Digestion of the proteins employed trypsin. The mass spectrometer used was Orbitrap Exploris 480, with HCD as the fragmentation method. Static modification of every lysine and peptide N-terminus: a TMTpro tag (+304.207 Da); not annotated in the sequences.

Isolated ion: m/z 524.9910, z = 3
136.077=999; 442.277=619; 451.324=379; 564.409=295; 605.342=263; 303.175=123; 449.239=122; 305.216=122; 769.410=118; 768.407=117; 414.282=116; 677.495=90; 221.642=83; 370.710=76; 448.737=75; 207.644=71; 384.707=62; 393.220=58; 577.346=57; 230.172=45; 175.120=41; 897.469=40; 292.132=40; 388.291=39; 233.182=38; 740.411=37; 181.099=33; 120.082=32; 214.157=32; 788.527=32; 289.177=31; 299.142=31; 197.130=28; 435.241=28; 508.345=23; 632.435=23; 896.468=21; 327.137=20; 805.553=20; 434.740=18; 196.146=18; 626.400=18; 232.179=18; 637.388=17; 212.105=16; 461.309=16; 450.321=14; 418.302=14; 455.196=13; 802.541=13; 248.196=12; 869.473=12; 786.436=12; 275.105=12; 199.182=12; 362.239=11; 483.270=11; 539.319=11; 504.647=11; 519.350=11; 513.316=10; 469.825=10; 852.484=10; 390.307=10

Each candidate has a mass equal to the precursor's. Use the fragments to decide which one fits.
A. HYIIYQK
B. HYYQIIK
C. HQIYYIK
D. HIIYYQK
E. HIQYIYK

Answer: B
Ion types: b and y; matched: 5 for A, 12 for B, 4 for C, 3 for D and 3 for E.

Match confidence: firm, 98%
Explained peaks: 136.077 [immonium Y]; 221.642 [b1(2+)]; 292.132 [internal YQ]; 299.142 [internal YY-28]; 303.175 [b2(2+)]; 305.216 [tag ion]; 327.137 [internal YY]; 384.707 [b3(2+)]; 414.282 [a1]; 442.277 [b1]; 448.737 [b4(2+)]; 451.324 [y1]; 455.196 [internal YYQ]; 564.409 [y2]; 577.346 [a2]; 605.342 [b2]; 677.495 [y3]; 740.411 [a3]; 768.407 [b3]; 788.527 [y4-17]; 805.553 [y4]; 896.468 [b4]